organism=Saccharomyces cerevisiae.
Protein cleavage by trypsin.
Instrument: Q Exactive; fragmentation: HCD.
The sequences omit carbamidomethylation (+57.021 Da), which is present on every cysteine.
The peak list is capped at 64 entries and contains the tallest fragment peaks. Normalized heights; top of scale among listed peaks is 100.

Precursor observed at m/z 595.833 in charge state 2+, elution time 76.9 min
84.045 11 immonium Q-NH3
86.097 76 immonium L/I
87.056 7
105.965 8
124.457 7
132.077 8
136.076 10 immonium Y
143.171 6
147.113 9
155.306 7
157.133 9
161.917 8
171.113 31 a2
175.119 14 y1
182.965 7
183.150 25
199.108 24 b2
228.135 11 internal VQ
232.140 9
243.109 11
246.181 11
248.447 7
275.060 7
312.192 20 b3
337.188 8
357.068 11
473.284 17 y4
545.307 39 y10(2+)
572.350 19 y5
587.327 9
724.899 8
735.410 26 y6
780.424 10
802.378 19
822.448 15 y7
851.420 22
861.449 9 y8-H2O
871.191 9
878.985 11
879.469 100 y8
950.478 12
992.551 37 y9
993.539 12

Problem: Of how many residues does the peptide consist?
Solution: Number of residues: 11.

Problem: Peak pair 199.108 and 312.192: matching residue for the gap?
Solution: Subtraction gives 113.084, which matches the residue mass of leucine or isoleucine (L/I) (113.084).

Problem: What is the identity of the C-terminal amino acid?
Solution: That is arginine (R).

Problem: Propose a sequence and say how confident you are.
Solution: TPLGSYVAVQR, 0.99

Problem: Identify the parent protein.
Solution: Nucleolar complex protein 2 (NOC2, P39744), residues 654 to 664.

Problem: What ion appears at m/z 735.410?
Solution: What appears at m/z 735.410 is y6, namely the last 6 residues (YVAVQR), charge 1+.

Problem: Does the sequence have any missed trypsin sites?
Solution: Zero missed sites.

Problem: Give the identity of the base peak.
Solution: That peak, m/z 879.469, is y8: the last 8 residues (GSYVAVQR), charge 1+.